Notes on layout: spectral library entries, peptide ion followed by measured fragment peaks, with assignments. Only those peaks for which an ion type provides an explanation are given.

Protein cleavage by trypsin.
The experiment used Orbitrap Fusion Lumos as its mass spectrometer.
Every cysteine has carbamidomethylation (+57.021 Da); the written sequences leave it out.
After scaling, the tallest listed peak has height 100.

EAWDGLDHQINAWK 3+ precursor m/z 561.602
110.071	21	immonium H
129.102	16	y1-H2O
130.086	13	y1-NH3
147.113	21	y1
159.091	100	immonium W
173.092	19	a2
333.192	16	y2
759.413	13	y6
896.473	18	y7
1011.502	20	y8
1181.605	43	y10
1296.631	59	y11
1465.685	24	y12-NH3
Posterior probability: 0.99

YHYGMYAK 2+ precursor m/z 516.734
110.071	100	immonium H
129.102	45	y1-H2O
130.086	30	y1-NH3
136.075	23	immonium Y
147.113	54	y1
200.139	14	y2-H2O
218.149	68	y2
273.133	24	a2
301.129	59	b2
352.130	11	internal YGM
381.212	9	y3
569.268	34	y5
652.255	9	b5
732.337	53	y6
869.395	50	y7
Posterior probability: 0.99

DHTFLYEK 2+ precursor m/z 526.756
102.055	8	immonium E
110.071	13	immonium H
129.102	25	y1-H2O
130.086	24	y1-NH3
136.076	20	immonium Y
147.113	33	y1
225.098	23	a2
235.082	8	b2-H2O
249.123	11	internal TF
253.093	100	b2
258.145	24	y2-H2O
276.155	21	y2
293.113	6	internal YE
336.130	16	b3-H2O
354.140	20	b3
362.207	14	internal TFL
439.220	25	y3
483.198	17	b4-H2O
501.209	17	b4
552.304	12	y4
586.299	5	a5
596.282	15	b5-H2O
614.293	25	b5
699.371	18	y5
759.345	9	b6-H2O
777.357	9	b6
782.409	6	y6-H2O
800.418	44	y6
888.389	5	b7-H2O
919.466	18	y7-H2O
937.478	14	y7
1052.504	23	parent
Posterior probability: 0.99